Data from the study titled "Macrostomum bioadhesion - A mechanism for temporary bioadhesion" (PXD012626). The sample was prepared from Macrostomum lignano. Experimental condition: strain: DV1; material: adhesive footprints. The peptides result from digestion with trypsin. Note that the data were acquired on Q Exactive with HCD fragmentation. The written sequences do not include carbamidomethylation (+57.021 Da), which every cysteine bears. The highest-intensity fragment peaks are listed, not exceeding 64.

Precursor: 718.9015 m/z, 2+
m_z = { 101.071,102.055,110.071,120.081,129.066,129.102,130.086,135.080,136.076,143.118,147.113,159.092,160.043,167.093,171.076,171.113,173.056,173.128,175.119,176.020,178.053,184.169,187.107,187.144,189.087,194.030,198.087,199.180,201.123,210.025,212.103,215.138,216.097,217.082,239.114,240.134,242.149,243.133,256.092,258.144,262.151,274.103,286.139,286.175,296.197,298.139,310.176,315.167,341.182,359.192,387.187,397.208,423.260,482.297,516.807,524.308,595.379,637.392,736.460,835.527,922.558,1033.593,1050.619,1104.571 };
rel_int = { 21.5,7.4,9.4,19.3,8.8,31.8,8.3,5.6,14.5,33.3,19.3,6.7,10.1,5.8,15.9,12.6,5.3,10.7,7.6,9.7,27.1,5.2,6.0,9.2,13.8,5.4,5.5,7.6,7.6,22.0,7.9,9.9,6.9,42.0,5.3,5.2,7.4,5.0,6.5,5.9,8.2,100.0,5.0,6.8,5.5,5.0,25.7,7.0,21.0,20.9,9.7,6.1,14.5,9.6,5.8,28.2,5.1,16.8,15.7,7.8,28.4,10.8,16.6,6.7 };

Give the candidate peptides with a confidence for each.
TDGLQSVVITLYK (prob. 99%)

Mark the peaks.
- b3, 274.103
- b2, 217.082
- internal-GL-CO, 143.118
- y1-H2O, 129.102
- y8, 922.558
- y4, 524.308
- y2, 310.176
- imm Q, 101.071
- a4, 359.192
- y1, 147.113
- y5, 637.392
- y9, 1050.619
- y6, 736.460
- y3, 423.260
- imm Y, 136.076
- a2, 189.087
- internal-GL, 171.113
- y9-NH3, 1033.593
- internal-IT, 215.138
- b4, 387.187
- internal-IT-CO, 187.144
- y1-NH3, 130.086
- y7, 835.527
- internal-LQ, 242.149
- internal-QSV, 315.167
- internal-QS, 216.097
- internal-SVV, 286.175
- b3-H2O, 256.092
- internal-SV, 187.107
- y9-H2O++, 516.807
- internal-QS-H2O, 198.087
- internal-DG, 173.056
- internal-DGL, 286.139

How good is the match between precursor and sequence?
Theory gives m/z 718.9034; the error is then -2.6 ppm.

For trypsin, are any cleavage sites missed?
The peptide contains none.